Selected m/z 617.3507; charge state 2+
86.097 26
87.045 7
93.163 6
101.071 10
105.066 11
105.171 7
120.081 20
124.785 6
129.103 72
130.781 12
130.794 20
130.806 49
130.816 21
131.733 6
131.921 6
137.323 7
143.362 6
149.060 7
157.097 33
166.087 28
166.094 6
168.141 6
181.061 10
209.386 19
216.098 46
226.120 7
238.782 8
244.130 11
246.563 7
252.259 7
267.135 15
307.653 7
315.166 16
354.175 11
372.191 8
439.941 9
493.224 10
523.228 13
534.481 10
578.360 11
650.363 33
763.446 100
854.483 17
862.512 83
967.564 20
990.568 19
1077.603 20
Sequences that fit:
1. GVSQVLNRLTF	0.99
Elemental formula: C55H92N16O16
Calculated monoisotopic mass: 1232.6877 Da
Bonds covered: 8 of 10
From protein: DNA-directed RNA polymerase II subunit RPB2 (POLR2B, P30876)
Taxon: Homo sapiens
Stretches of unproven order: G1-V2, N7-R8
Fragment matches: 166.09: y1+, 267.14: y2+, 650.36: y5+, 763.45: y6+, 862.51: y7+, 990.57: y8+, 1077.60: y9+, 157.10: b2+, 244.13: b3+, 372.19: b4+, 854.48: b8+, 967.56: b9+, 226.12: b3-H2O+, 354.18: b4-H2O+, 129.10: a2+, 216.10: int(SQ), 315.17: int(VSQ), 86.10: immonium L/I, 101.07: immonium Q, 120.08: immonium F

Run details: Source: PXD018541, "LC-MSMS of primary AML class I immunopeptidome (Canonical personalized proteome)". The sample comes from Homo sapiens. Recorded for this sample: material: leukemic blasts; clinical group: acute myeloid leukemia; extract: MHC class I peptides. Sample preparation did not include digestion with a protease. For these measurements the instrument was Q Exactive HF.